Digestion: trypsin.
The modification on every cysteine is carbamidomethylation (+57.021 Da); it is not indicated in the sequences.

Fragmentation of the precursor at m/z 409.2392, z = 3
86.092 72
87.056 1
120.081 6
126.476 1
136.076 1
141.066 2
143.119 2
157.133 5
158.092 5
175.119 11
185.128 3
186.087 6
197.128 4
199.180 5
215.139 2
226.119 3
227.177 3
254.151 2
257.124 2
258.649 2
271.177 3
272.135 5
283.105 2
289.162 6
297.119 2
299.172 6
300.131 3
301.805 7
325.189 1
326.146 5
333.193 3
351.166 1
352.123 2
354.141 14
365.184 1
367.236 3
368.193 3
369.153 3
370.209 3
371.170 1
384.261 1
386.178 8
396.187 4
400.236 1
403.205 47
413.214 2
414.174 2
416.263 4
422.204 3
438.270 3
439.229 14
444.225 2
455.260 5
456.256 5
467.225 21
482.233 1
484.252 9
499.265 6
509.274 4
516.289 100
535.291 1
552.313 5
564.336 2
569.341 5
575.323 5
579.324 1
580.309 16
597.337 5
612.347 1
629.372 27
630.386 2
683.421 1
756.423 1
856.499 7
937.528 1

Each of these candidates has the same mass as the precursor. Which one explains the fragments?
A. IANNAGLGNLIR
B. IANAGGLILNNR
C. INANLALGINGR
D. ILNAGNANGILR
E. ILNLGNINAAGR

The answer is IANAGGLILNNR, option B. Match counts for b and y ions: 5 for A, 12 for B, 7 for C, 2 for D and 2 for E.

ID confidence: 0.99
Fragment matches:
* 175.119 = y1
* 289.162 = y2
* 403.205 = y3
* 516.289 = y4
* 258.649 = y4^2
* 629.372 = y5
* 856.499 = y8
* 185.128 = b2
* 299.172 = b3
* 370.209 = b4
* 484.252 = b6
* 597.337 = b7
* 158.092 = y1-17
* 272.135 = y2-17
* 386.178 = y3-17
* 499.265 = y4-17
* 612.347 = y5-17
* 467.225 = b6-17
* 579.324 = b7-18
* 580.309 = b7-17
* 157.133 = a2
* 271.177 = a3
* 456.256 = a6
* 569.341 = a7
* 186.087 = int(AN)
* 199.180 = int(LI-28)
* 227.177 = int(LI)
* 257.124 = int(ANA)
* 300.131 = int(NAGG)
* 455.260 = int(ILNN)
* 87.056 = Imm-N